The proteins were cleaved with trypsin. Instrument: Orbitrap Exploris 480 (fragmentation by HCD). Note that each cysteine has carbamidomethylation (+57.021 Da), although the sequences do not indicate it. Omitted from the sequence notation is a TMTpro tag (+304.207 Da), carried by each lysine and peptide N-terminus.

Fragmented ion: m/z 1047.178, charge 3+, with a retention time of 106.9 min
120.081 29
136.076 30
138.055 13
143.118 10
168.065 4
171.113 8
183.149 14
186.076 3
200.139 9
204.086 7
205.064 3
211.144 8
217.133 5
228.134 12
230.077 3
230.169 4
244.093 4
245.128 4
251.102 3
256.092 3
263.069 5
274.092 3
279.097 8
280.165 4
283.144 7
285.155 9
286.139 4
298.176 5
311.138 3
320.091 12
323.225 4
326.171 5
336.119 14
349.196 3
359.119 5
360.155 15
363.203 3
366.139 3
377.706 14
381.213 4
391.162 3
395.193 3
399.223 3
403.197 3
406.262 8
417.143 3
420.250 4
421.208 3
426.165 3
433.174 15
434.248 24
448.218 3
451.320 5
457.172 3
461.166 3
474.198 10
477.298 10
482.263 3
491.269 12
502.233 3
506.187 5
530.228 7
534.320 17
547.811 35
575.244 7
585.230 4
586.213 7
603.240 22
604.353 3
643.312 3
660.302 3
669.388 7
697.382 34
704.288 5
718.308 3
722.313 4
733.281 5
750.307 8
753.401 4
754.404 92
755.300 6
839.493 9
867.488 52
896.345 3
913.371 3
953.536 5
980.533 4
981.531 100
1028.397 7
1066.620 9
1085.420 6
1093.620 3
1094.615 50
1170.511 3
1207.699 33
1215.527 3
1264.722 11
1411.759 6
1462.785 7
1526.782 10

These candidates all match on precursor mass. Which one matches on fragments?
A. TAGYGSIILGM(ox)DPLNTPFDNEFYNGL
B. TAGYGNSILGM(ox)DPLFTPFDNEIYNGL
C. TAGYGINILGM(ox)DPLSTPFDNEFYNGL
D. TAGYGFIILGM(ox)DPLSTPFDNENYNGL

Candidate C. The b and y ions that match come to 6 for A, 5 for B, 13 for C and 5 for D.

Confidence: secure
Identified fragments: Imm-F (120.081) | Imm-Y (136.076) | y(2)-H2O (171.113) | internal-PL-CO (183.149) | internal-IN-CO (200.139) | internal-GM(ox) (205.064) | internal-PL (211.144) | internal-PF-CO (217.133) | internal-IN (228.134) | internal-DN (230.077) | internal-NE (244.093) | internal-PF (245.128) | internal-M(ox)D (263.069) | internal-PLS-H2O (280.165) | internal-FY-CO (283.144) | y(3)-H2O (285.155) | y(3)-NH3 (286.139) | internal-PLS (298.176) | internal-FY (311.138) | internal-GM(ox)D (320.091) | internal-DPL (326.171) | internal-DNE (359.119) | internal-PFD (360.155) | internal-NEF (391.162) | internal-PLST (399.223) | b(1) (406.262) | internal-GM(ox)DP (417.143) | internal-LGM(ox)D (433.174) | y(4)-H2O (448.218) | internal-PFDN (474.198) | b(2) (477.298) | internal-FDNE (506.187) | b(3) (534.320) | internal-PFDNE (603.240) | a(4) (669.388) | b(4) (697.382) | internal-PFDNEF (750.307) | b(5) (754.404) | a(6) (839.493) | b(6) (867.488) | a(7) (953.536) | b(7) (981.531) | a(8) (1066.620) | b(8) (1094.615) | b(9) (1207.699) | y(10) (1215.527) | b(10) (1264.722) | b(11) (1411.759) | b(12)-CH4SO (1462.785) | b(12) (1526.782)